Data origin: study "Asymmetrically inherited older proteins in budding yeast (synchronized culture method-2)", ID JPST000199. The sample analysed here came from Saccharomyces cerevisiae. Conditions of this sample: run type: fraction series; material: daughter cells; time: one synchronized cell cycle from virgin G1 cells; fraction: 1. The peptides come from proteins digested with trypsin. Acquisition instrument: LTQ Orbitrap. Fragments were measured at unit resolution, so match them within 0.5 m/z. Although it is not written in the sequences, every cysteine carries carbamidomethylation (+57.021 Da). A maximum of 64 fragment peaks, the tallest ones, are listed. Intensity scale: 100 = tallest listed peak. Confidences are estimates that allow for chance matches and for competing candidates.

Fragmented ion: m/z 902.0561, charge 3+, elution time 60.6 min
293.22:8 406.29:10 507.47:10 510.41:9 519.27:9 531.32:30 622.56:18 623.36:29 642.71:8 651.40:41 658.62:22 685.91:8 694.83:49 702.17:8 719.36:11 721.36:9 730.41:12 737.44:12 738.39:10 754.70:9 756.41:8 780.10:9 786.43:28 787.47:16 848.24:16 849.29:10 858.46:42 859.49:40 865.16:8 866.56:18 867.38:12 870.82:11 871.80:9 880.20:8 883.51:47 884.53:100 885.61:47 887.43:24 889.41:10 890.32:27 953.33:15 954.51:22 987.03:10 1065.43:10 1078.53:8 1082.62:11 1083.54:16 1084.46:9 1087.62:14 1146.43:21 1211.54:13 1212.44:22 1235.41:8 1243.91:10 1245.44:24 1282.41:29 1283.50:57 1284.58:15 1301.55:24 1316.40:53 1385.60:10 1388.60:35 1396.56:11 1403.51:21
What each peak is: y5 = 531.32, y12^2 = 651.40, b12^2 = 658.62, y13-H2O^2 = 685.91, y13^2 = 694.83, b13^2 = 702.17, y14^2 = 730.41, y15^2 = 780.10, b8 = 889.41, b18^2 = 987.03, b20-H2O^2 = 1078.53, b20^2 = 1087.62, b10 = 1146.43, b23^2 = 1243.91, b11 = 1245.44, y12 = 1301.55, b12 = 1316.40, b13-H2O = 1385.60, y13 = 1388.60, b13 = 1403.51
What it could be:
- MPEDTTDVEQVASPNDNESNPSEAK (confidence 90%)
Precursor mass error: +0.4 ppm; Observed mass: 2703.146 Da